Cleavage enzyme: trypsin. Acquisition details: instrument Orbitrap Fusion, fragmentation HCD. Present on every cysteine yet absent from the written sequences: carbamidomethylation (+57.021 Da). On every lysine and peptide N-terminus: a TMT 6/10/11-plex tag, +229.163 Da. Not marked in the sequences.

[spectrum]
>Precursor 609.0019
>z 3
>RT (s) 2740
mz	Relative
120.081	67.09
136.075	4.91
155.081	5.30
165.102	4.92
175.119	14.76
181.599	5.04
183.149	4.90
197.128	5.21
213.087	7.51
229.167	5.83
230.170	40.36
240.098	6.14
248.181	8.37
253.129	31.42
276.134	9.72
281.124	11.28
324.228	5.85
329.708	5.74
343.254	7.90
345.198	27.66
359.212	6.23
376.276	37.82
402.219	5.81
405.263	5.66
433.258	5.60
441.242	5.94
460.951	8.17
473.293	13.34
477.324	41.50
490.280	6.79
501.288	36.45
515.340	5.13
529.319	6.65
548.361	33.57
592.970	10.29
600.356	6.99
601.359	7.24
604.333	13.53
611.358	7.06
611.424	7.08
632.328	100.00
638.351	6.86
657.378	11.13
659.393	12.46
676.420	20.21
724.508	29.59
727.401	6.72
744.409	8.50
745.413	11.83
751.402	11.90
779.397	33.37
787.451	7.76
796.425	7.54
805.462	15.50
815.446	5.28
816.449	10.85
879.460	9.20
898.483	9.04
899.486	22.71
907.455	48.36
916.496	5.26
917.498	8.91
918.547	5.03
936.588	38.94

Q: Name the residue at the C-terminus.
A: K (lysine).

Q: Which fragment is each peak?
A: 120.081 Imm-F; 230.170 cleaved tag; 276.134 FQ internal; 329.708 y4-H2O++; 345.198 b1; 376.276 y1; 402.219 b2; 473.293 a3; 477.324 y2; 501.288 b3; 548.361 y3; 604.333 a4; 632.328 b4; 659.393 y4-NH3; 676.420 y4; 751.402 a5; 779.397 b5; 787.451 y5-H2O; 805.462 y5; 879.460 a6; 907.455 b6; 918.547 y6

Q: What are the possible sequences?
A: DGVMFQIEQATK, probability 0.99

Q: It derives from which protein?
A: Mammalian ependymin-related protein 1 (Epdr1, Q5XII0), residues 100 to 111.